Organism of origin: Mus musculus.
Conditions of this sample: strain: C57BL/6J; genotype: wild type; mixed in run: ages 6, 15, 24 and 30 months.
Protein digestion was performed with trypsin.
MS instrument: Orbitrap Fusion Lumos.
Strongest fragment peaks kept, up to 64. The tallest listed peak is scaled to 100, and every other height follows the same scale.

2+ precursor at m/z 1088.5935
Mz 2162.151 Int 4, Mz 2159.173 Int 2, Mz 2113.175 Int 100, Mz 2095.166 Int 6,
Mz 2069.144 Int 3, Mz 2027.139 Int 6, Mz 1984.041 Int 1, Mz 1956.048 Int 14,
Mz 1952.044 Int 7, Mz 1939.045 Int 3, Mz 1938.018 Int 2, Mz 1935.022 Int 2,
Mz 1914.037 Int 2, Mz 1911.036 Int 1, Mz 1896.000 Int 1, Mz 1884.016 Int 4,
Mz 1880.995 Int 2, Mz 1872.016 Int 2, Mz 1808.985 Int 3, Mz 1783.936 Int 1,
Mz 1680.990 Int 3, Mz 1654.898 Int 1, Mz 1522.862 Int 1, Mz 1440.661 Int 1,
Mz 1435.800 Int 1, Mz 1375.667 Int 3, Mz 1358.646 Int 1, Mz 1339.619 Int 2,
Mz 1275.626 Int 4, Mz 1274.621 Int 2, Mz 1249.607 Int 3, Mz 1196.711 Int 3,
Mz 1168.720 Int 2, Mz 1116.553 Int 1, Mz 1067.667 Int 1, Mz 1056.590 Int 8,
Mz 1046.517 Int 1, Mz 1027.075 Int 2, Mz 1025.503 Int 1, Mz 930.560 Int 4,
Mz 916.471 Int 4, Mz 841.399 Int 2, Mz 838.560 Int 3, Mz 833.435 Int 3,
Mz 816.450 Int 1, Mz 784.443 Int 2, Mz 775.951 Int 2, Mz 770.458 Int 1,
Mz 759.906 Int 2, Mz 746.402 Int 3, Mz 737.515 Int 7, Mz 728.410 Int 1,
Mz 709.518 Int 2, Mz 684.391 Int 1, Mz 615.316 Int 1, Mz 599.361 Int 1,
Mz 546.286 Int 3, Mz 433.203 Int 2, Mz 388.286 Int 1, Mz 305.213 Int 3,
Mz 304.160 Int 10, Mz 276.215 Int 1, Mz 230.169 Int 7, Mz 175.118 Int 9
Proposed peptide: (tmtpro)-K(tmtpro)TGTAEM(ox)SSILEER
Reliability: 0.99
Mods: a TMTpro tag on the N-terminus, a TMTpro tag on K1 and oxidation on M7; Cleavages seen: 10 of 13; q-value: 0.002; From protein: ATP synthase F(1) complex subunit alpha, mitochondrial (Atp5f1a, Q03265); Observed mass: 2175.172 Da; Cleavage: one end was not made by the enzyme
Ions assigned: 304.160 y2, 175.118 y1, 1056.590 precursor-CH4SO++, 737.515 b1, 916.471 y8-CH4SO, 833.435 y7, 305.213 intact tag, 1375.667 y13-CH4SO, 838.560 b2, 746.402 y6, 546.286 y4, 1196.711 b6, 1168.720 a6, 1274.621 y12-CH4SO, 709.518 a1, 433.203 y3, 1067.667 b5, 1984.041 b13-H2O, 1116.553 y10-CH4SO